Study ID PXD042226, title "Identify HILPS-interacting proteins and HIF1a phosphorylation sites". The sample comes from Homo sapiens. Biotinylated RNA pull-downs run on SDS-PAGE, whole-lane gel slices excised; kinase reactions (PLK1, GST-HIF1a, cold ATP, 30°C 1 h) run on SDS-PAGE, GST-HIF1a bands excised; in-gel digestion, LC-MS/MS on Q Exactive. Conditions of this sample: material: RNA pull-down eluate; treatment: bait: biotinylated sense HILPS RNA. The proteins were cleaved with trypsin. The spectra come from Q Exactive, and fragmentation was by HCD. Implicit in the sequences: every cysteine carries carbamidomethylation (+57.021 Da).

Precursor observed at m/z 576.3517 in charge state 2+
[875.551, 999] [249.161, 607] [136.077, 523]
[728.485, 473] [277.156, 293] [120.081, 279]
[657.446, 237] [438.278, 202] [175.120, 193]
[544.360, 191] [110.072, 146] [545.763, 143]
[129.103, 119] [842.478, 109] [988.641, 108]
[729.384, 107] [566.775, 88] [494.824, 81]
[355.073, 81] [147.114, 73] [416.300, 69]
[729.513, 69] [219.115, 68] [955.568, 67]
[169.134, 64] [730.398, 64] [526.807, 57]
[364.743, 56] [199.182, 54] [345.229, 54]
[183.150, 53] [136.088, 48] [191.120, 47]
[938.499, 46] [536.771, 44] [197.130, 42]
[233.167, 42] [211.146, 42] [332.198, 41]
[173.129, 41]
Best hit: YLFALQLKR 0.99
Formula: C56H90N14O12 | Calculated mass: 1150.6863 Da | Mass error: +2.2 ppm | Bond coverage: 7 of 8 | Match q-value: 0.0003 | Neutral mass: 1150.689 Da | Order taken from the database: L7-K8
What each peak is: immonium F (120.081), immonium Y (136.077), y1 (175.120), int. FA-CO (191.120), int. FA (219.115), a2 (249.161), b2 (277.156), int. LFA (332.198), y6 2+ (364.743), y3 (416.300), y7 2+ (438.278), y8 2+ (494.824), y4 (544.360), y5 (657.446), y6 (728.485), y7 (875.551), y8 (988.641)